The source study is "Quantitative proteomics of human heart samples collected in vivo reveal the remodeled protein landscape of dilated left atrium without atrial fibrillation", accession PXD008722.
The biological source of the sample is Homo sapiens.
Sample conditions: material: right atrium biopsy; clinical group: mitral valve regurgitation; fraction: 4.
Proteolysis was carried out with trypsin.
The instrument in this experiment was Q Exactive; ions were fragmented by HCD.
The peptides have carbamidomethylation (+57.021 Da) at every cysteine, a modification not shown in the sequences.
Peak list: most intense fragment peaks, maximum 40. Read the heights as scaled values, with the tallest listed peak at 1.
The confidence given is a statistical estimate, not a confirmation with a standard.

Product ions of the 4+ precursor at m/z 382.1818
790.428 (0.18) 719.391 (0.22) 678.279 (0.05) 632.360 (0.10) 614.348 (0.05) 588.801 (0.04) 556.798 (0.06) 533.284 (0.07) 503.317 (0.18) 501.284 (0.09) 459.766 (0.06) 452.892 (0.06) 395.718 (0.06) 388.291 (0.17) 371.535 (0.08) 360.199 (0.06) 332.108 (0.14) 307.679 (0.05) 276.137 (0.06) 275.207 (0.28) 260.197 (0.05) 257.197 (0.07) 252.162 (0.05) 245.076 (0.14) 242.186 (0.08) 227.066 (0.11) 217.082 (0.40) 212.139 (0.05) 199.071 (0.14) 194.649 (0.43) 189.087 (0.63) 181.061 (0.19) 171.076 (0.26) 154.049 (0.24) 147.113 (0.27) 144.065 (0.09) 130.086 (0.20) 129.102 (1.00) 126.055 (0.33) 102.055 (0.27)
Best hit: SEDEM(+15.99)KASEDLKK
Conf.: 0.99
Modified residues: oxidation on M5 | Calculated mass: 1524.6978 Da | Error: +0.2 ppm | Explained intensity: 79% | Species: Homo sapiens
Explained peaks: y1-H2O 129.10, a2 189.09, y3(2+) 194.65, b2 217.08, y2 275.21, y1 147.11, E immonium 102.06, y6 719.39, y1-NH3 130.09, y7 790.43, y4 503.32, y3 388.29, b3 332.11, b2-H2O 199.07, int. ED 245.08, int. ED-H2O 227.07, y5 632.36, y9-CH4SO(2+) 501.28, int. LK 242.19, y9(2+) 533.28, y2-H2O 257.20, y6(2+) 360.20, y8(2+) 459.77, int. M(+15.99)K 276.14, y7(2+) 395.72, y5-H2O(2+) 307.68, y5-H2O 614.35, y4(2+) 252.16, y10-H2O(2+) 588.80